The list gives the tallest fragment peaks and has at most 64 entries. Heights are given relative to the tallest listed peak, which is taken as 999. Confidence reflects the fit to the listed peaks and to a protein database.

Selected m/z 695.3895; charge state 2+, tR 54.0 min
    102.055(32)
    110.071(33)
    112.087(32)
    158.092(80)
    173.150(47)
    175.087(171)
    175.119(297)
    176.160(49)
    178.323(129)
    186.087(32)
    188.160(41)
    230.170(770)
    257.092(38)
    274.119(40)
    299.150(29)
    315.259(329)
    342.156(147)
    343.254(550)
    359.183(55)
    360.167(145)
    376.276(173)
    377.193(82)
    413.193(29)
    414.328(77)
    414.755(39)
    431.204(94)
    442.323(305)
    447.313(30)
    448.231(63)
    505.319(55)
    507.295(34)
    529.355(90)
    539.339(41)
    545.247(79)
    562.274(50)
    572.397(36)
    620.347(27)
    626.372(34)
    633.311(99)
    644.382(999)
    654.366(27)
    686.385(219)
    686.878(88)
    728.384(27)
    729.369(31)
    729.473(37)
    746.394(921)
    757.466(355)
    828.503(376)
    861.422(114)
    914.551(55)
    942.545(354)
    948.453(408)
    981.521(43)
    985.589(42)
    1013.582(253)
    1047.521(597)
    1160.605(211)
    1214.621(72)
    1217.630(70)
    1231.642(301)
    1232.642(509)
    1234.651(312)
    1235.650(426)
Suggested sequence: [TMT6plex]-LVSDIANAW[Oxidation]R, probability 0.90
Calculated monoisotopic mass: 1388.7615 Da; Precursor error: +2.1 ppm; Explained intensity: 72%; Bonds covered: 9 of 9; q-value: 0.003; Protein: Alpha-actinin-3 (Actn3, O88990); Observed mass: 1388.764 Da
Assignments: 175.119 -> y1, 377.193 -> y2, 448.231 -> y3, 562.274 -> y4, 633.311 -> y5, 746.394 -> y6, 861.422 -> y7, 948.453 -> y8, 1047.521 -> y9, 343.254 -> b1, 442.323 -> b2, 529.355 -> b3, 644.382 -> b4, 757.466 -> b5, 828.503 -> b6, 942.545 -> b7, 1013.582 -> b8, 158.092 -> y1-NH3, 359.183 -> y2-H2O, 360.167 -> y2-NH3, 431.204 -> y3-NH3, 545.247 -> y4-NH3, 729.369 -> y6-NH3, 626.372 -> b4-H2O, 315.259 -> a1, 414.328 -> a2, 729.473 -> a5, 914.551 -> a7, 985.589 -> a8, 686.385 -> precursor-H2O^2, 686.878 -> precursor-NH3^2, 186.087 -> internal AN, 274.119 -> internal AW[Oxidation], 112.087 -> immonium R-NH3, 230.170 -> tag ion

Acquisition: Species of origin: Mus musculus. Conditions of this sample: strain: C57BL/6J; material: quadriceps muscle; extract: TiO2 phosphopeptide enrichment (acetyl-lysine flow-through); sex: male; mixed groups: young, aged, aged + Corylin, pooled reference. The digestion used trypsin. For these measurements the instrument was Orbitrap Fusion Lumos.